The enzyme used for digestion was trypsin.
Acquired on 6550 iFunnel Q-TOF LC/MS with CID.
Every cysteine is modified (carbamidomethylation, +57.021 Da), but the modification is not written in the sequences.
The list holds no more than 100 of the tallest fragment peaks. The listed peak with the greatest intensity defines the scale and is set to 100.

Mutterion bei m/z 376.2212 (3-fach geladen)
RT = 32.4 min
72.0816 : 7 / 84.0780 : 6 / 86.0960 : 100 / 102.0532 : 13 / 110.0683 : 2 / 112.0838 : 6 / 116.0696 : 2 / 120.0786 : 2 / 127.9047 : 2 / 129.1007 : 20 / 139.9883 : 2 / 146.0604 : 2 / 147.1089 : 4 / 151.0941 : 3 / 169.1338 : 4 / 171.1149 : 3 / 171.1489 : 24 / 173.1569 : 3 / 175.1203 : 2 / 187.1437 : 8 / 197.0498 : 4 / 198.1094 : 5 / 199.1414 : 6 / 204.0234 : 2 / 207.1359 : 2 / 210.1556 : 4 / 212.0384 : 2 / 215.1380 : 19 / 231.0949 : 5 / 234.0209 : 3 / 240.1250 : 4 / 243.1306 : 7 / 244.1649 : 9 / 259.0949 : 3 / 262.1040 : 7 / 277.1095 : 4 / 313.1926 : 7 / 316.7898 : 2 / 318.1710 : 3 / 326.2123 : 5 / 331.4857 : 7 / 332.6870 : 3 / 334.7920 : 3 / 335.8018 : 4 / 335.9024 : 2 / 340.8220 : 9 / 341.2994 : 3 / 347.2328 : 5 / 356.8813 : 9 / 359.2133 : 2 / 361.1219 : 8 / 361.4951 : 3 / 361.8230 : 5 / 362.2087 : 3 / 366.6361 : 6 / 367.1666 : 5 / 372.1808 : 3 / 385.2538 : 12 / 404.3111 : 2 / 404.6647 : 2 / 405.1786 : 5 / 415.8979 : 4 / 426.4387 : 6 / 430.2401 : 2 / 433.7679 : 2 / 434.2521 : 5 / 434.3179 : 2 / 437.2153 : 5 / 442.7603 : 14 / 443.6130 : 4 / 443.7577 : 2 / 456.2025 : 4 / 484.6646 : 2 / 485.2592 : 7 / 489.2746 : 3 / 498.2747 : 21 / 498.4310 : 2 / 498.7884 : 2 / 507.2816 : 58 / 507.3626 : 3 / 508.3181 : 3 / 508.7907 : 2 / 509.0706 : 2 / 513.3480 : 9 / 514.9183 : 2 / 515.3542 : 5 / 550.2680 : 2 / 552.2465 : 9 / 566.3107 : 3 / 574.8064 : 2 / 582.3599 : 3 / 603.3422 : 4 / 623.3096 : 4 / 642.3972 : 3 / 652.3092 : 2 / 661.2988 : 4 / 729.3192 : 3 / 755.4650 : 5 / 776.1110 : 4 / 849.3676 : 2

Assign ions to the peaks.
175.1203 [y_1]; 385.2538 [y_3]; 513.3480 [y_4]; 642.3972 [y_5]; 755.4650 [y_6]; 442.7603 [y_7++]; 507.2816 [y_8++]; 243.1306 [b_2]; 372.1808 [b_3]; 485.2592 [b_4]; 313.1926 [y_5-NH3++]; 434.2521 [y_7-NH3++]; 498.2747 [y_8-H2O++]; 215.1380 [a_2]; 86.0960 [imm L/I]; 102.0532 [imm E]

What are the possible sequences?
  LEEIEKPLR - confident